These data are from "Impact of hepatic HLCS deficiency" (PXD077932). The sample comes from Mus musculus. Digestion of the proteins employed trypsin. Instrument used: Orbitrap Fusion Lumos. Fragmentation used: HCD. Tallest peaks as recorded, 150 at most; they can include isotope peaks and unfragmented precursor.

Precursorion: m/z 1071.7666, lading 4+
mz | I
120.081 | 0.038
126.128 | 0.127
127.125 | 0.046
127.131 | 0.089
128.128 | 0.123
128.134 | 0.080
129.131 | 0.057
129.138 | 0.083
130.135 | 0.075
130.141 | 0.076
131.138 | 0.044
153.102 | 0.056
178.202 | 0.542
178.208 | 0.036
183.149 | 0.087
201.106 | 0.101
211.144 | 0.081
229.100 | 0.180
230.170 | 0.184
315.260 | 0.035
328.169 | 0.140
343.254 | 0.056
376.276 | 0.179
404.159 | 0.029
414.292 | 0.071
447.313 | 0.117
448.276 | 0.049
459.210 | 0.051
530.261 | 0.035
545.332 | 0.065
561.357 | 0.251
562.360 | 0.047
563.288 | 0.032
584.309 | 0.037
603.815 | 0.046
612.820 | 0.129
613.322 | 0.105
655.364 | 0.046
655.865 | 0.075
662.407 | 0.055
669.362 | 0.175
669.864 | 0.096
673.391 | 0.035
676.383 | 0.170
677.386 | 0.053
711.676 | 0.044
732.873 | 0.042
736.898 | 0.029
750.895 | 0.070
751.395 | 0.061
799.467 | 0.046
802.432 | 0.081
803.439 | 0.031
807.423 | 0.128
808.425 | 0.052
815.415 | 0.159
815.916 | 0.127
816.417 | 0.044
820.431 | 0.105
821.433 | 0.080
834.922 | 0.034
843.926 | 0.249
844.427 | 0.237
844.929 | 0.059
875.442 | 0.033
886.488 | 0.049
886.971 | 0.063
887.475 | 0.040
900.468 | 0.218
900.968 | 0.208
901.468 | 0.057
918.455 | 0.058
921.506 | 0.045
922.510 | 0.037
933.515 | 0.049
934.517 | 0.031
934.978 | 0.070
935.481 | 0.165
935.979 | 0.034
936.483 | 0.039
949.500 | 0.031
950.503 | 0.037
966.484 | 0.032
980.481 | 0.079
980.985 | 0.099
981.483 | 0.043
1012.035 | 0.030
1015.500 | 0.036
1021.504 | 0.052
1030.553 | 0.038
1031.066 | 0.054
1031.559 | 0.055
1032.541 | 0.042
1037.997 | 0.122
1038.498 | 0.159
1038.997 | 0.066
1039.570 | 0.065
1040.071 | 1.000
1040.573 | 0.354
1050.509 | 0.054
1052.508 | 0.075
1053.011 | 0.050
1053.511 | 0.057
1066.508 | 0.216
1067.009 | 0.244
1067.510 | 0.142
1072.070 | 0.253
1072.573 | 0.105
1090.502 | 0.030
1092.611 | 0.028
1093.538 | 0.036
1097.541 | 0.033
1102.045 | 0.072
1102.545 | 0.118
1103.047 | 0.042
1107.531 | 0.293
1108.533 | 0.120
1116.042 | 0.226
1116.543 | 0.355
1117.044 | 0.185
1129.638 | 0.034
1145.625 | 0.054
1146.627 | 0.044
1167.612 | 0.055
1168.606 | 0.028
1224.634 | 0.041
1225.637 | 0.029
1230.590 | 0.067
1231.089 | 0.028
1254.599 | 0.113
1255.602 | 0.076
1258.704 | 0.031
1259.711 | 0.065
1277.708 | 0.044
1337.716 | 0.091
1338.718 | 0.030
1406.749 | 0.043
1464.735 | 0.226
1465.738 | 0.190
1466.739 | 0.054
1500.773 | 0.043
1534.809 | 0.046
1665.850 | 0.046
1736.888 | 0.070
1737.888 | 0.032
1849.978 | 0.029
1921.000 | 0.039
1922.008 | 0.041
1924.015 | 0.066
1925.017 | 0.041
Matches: {"[TMT6plex]-AFITHSGSHGIYEGIC[Carbamidomethyl]N[Deamidated]GVPMVMMPLFGDQMDNAK[TMT6plex]": 0.99}
Modified residues: a TMT 6/10/11-plex tag on the N-terminus, carbamidomethylation on C16, deamidation on N17 and a TMT 6/10/11-plex tag on K35; Molecular formula: C182[13C]8H293N45[15N]2O55S5; Error: -0.3 ppm; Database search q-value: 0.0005
What each peak is:
* 1116.543 = b19++ iso1
* 1107.531 = y8
* 561.357 = b3
* 843.926 = b14++
* 1067.009 = b18++ iso1
* 844.427 = b14++ iso1
* 1464.735 = y11
* 1116.042 = b19++
* 900.468 = b15++
* 1066.508 = b18++
* 900.968 = b15++ iso1
* 1465.738 = y11 iso1
* 1117.044 = b19++ iso2
* 230.170 = tag ion
* 229.100 = int. PM
* 376.276 = y1
* 669.362 = b11++
* 676.383 = y4
* 935.481 = y6
* 1038.498 = b17++ iso1
* 815.415 = b13++
* 1067.510 = b18++ iso2
* 328.169 = int. VPM
* 612.820 = b10++
* 807.423 = y5
* 126.128 = tag reporter
* 815.916 = b13++ iso1
* 128.128 = tag reporter
* 1037.997 = b17++
* 1108.533 = y8 iso1
* 447.313 = y2
* 1254.599 = y9
* 613.322 = b10++ iso1
* 201.106 = int. PM-CO
* 980.985 = b16++ iso1
* 669.864 = b11++ iso1
* 1337.716 = b11
* 127.131 = tag reporter
* 183.149 = int. PL-CO
* 129.138 = tag reporter
* 211.144 = int. PL
* 128.134 = tag reporter
* 980.481 = b16++
* 130.141 = tag reporter
* 1255.602 = y9 iso1
* 130.135 = tag reporter
* 750.895 = b12++
* 1038.997 = b17++ iso2
* 751.395 = b12++ iso1
* 844.929 = b14++ iso2
* 918.455 = y6-NH3
* 901.468 = b15++ iso2
* 129.131 = tag reporter
* 662.407 = b4
* 1167.612 = b9
* 1050.509 = y7
* 1466.739 = y11 iso2
* 677.386 = y4 iso1
* 808.425 = y5 iso1
* 459.210 = int. PMVM
* 448.276 = b2
* 562.360 = b3 iso1
* 799.467 = b5
* 603.815 = b10-H2O++
* 127.125 = tag reporter
* 816.417 = b13++ iso2
* 131.138 = tag reporter
* 981.483 = b16++ iso2
* 1500.773 = b12
* 732.873 = y11++
* 1224.634 = b10
* 936.483 = y6 iso1
* 120.081 = immonium F
* 1030.553 = b8
* 584.309 = b9++
* 530.261 = int. PLFGD
* 834.922 = b14-H2O++
* 1338.718 = b11 iso1
* 1090.502 = y8-NH3
* 1225.637 = b10 iso1
* 1168.606 = b9 iso1